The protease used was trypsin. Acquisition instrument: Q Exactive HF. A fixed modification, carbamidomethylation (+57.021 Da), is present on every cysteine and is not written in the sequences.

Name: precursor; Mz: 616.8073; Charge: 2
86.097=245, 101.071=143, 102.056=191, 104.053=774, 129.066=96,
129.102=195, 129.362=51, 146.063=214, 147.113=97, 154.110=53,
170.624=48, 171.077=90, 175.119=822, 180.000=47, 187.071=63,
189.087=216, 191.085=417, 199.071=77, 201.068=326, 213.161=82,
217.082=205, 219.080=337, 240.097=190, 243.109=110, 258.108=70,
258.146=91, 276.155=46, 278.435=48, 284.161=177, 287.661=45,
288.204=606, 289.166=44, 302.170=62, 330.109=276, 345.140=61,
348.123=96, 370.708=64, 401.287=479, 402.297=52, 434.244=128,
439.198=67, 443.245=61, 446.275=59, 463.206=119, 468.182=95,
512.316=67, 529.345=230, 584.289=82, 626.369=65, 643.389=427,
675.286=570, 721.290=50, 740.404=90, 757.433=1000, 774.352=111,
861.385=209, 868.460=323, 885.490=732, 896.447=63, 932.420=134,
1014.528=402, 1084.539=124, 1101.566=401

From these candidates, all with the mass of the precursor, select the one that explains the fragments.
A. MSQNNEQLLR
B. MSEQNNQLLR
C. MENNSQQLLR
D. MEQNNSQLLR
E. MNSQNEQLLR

MSEQNNQLLR, choice B.

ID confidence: 0.99
Fragment assignments:
86.097,Imm-L/I
101.071,Imm-Q
102.056,Imm-E
104.053,Imm-M
175.119,y1
191.085,a2
199.071,internal-SE-H2O
201.068,b2-H2O
217.082,internal-SE
219.080,b2
240.097,internal-EQ-H2O
243.109,internal-QN
258.108,internal-EQ
288.204,y2
330.109,b3-H2O
345.140,internal-SEQ
348.123,b3
370.708,y6-NH3++
401.287,y3
443.245,y7++
512.316,y4-NH3
529.345,y4
643.389,y5
740.404,y6-NH3
757.433,y6
868.460,y7-NH3
885.490,y7
1014.528,y8
1084.539,y9-NH3
1101.566,y9
Further peaks fit a co-eluting peptide: STLASVPDCQR, charge 2, m/z 617.30; its peaks: b2 189.087, b3 302.170, y3 463.206, y5 675.286, y6 774.352, y7 861.385, y8 932.420